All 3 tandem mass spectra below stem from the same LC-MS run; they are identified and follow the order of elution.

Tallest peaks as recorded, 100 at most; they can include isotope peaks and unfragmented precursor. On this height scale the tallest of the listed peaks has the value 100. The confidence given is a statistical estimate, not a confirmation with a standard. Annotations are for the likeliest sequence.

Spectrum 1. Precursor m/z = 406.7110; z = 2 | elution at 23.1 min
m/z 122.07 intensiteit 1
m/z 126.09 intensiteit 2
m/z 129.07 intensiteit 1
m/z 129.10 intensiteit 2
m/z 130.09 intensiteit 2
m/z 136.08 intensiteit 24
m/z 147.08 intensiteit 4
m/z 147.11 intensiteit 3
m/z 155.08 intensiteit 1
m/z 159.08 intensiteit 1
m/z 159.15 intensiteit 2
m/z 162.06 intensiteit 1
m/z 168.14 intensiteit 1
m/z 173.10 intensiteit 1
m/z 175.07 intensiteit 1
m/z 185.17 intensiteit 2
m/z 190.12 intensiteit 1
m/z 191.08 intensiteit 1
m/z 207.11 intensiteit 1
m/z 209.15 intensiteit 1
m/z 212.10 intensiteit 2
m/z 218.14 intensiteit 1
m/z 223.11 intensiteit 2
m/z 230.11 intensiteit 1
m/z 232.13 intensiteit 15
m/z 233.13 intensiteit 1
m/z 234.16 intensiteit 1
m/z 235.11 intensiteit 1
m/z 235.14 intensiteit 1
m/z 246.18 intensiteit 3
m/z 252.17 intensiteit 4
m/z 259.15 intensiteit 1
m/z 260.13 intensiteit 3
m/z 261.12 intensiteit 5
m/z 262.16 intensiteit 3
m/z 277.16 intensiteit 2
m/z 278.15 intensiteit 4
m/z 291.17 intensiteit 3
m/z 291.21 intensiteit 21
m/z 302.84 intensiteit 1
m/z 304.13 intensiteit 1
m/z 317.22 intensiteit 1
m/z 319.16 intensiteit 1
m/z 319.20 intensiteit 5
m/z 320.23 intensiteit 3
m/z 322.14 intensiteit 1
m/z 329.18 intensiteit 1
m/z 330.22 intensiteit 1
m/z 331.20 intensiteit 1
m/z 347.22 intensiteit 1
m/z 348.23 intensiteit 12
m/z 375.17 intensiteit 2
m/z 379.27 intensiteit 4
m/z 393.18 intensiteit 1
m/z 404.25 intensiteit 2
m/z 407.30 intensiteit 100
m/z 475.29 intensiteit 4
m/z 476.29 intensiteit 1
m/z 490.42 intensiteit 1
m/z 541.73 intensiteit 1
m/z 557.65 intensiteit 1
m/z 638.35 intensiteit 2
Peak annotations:
* 147.11 = y1+
* 246.18 = y2+
* 317.22 = y3+
* 404.25 = y4+
* 475.29 = y5+
* 638.35 = y6+
* 175.07 = b2+
* 129.10 = y1-H2O+
* 130.09 = y1-NH3+
* 147.08 = a2+
* 212.10 = ASA-H2O internal
* 230.11 = ASA internal
* 304.13 = SYA-H2O internal
* 322.14 = SYA internal
* 329.18 = ASAV internal
* 393.18 = YASA internal
* 136.08 = immonium Y
* 476.29 = y5+ isotope
Ranked matches: {"SSYASAVK": "90%"}
Error: -0.2 ppm
Intensity explained: 20%
Bonds covered: 6 of 7
Protein match: GPI anchored protein, putative (NFIA_106410, A1CX01)

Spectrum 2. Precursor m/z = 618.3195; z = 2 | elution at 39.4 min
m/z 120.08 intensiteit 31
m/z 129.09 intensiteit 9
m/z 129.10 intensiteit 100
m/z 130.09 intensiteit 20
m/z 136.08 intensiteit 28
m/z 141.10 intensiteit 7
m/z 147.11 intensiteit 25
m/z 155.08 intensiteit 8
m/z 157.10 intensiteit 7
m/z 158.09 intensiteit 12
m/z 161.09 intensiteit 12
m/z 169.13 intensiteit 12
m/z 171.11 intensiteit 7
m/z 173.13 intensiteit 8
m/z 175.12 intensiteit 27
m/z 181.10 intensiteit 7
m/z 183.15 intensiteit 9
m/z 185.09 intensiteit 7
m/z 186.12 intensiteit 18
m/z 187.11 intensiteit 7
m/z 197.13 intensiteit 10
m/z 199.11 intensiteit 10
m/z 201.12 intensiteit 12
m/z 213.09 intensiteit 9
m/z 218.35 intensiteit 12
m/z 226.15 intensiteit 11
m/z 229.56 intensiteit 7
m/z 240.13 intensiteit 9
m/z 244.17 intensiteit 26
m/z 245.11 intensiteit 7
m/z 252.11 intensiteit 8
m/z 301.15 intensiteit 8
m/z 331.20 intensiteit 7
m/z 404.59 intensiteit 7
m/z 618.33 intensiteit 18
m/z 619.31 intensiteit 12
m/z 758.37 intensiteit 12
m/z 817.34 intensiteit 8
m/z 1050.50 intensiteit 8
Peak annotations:
* 147.11 = y1+
* 244.17 = y2+
* 331.20 = y3+
* 1050.50 = y10+
* 186.12 = b2+
* 301.15 = b3+
* 758.37 = b8+
* 129.10 = y1-H2O+
* 130.09 = y1-NH3+
* 226.15 = y2-H2O+
* 120.08 = immonium F
Ranked matches: {"KGDSSSPVFSPK": "99%"}
Error: +4.1 ppm
Intensity explained: 48%
Bonds covered: 6 of 11

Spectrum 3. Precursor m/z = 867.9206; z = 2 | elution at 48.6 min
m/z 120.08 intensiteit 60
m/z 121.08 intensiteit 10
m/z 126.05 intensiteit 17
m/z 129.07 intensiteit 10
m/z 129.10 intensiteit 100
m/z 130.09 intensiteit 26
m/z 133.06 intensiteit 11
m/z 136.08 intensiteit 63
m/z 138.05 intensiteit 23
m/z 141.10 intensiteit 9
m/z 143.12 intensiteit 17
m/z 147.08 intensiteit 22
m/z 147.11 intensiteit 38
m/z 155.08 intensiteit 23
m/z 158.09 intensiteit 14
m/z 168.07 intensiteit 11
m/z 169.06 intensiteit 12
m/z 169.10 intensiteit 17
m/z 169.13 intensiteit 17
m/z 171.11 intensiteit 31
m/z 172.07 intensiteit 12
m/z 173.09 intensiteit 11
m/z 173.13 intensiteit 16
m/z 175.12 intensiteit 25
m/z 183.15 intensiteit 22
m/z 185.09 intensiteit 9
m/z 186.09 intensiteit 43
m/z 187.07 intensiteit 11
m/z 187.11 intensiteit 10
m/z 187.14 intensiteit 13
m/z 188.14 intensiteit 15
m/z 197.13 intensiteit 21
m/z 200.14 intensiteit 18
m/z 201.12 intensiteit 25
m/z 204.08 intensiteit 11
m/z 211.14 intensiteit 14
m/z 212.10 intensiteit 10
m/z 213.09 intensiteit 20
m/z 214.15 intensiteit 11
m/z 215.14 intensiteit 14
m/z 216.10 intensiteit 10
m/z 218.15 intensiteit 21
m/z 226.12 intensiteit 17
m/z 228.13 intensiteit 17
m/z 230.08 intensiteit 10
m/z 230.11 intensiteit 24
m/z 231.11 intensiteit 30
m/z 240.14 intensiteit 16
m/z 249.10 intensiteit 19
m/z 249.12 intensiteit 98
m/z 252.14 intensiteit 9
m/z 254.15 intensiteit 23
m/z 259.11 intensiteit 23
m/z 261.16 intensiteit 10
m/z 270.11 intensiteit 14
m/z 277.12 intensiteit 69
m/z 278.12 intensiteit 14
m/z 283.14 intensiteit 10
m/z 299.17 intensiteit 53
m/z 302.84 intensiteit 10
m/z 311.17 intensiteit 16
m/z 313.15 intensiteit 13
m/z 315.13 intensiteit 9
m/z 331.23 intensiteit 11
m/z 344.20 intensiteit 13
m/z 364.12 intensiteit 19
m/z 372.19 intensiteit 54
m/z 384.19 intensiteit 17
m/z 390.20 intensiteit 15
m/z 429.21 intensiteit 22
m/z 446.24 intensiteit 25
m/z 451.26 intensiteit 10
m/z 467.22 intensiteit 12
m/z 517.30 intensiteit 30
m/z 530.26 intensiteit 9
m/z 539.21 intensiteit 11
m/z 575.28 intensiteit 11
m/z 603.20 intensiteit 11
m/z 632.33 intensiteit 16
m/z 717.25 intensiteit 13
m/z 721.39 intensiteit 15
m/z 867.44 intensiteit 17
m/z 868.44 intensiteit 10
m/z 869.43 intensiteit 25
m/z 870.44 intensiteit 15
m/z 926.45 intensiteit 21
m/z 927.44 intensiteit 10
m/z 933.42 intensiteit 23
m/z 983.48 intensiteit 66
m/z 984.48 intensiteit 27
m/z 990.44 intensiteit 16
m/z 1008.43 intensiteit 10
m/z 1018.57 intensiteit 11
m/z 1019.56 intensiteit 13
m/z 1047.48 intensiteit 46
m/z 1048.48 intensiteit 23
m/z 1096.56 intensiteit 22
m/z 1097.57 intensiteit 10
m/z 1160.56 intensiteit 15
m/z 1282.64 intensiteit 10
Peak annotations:
* 147.11 = y1+
* 218.15 = y2+
* 331.23 = y3+
* 517.30 = y5+
* 632.33 = y6+
* 933.42 = y9+
* 467.22 = y9++
* 990.44 = y10+
* 1047.48 = y11+
* 1160.56 = y12+
* 277.12 = b2+
* 390.20 = b3+
* 575.28 = b5+
* 129.10 = y1-H2O+
* 130.09 = y1-NH3+
* 200.14 = y2-H2O+
* 201.12 = y2-NH3+
* 926.45 = y10-CH4SO+
* 983.48 = y11-CH4SO+
* 1096.56 = y12-CH4SO+
* 259.11 = b2-H2O+
* 372.19 = b3-H2O+
* 429.21 = b4-H2O+
* 249.12 = a2+
* 212.10 = GGP internal
* 228.13 = IGG internal
* 299.17 = LGQ internal
* 603.20 = PGM[Oxidation]DAD internal
* 120.08 = immonium F
* 121.08 = immonium F isotope
* 278.12 = b2+ isotope
* 984.48 = y11-CH4SO+ isotope
* 1048.48 = y11+ isotope
* 1097.57 = y12-CH4SO+ isotope
Ranked matches: {"EFLGQIGGPGM[Oxidation]DADIAK": "98%"}
Error: -1.6 ppm
Intensity explained: 49%
Bonds covered: 11 of 16

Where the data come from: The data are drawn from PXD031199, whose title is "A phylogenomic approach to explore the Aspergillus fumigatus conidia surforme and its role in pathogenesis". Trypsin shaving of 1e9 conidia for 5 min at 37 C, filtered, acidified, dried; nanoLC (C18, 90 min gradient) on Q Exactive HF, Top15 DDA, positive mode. Protein cleavage by trypsin. The measurements were made on Q Exactive HF.